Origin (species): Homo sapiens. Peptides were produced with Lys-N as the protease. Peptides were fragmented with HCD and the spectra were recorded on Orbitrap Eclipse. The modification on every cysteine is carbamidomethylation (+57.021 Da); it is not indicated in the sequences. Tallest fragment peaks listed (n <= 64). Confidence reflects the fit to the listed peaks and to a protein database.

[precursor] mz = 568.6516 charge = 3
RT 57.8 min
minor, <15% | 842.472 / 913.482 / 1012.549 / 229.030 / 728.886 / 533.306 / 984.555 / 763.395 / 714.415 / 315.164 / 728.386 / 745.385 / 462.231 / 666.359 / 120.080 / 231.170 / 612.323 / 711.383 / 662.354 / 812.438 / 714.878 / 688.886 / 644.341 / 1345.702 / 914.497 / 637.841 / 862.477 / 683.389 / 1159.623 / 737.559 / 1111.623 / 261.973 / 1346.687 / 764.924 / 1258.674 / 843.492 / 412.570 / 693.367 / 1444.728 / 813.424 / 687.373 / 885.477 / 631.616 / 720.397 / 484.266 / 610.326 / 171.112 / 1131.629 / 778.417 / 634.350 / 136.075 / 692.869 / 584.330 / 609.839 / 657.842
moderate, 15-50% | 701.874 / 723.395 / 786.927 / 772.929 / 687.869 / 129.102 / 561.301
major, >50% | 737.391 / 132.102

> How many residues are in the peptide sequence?
Number of residues: 16.

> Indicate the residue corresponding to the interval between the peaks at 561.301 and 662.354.
Observed difference: 101.053. Matching residue: threonine (T). Residue mass: 101.048.

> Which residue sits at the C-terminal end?
Leucine or isoleucine (L/I)

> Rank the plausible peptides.
KGEFVTTVQQRGAAVI
P(correct): 0.99
Runners-up: n/a

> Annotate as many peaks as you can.
mz,ion
120.08,Imm-F
132.10,y1
171.11,int(AV)
231.17,y2
315.16,b3
462.23,b4
533.31,a5
561.30,b5
634.35,a6
637.84,b11(2+)
644.34,b6-H2O
657.84,b12-NH3(2+)
662.35,b6
666.36,b12(2+)
692.87,b13-H2O(2+)
693.37,b13-NH3(2+)
701.87,b13(2+)
714.42,y7
728.39,b14-H2O(2+)
728.89,b14-NH3(2+)
737.39,b14(2+)
745.39,b7-H2O
763.40,b7
778.42,b15-NH3(2+)
786.93,b15(2+)
842.47,y8
862.48,b8

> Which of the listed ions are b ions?
b3, b4, b5, b6, b7, b8, b11, b12, b13, b14 and b15.

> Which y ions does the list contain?
y1, y2, y7 and y8.

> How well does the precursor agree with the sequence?
The calculated value is m/z 568.6528, and the resulting error is -2.1 ppm.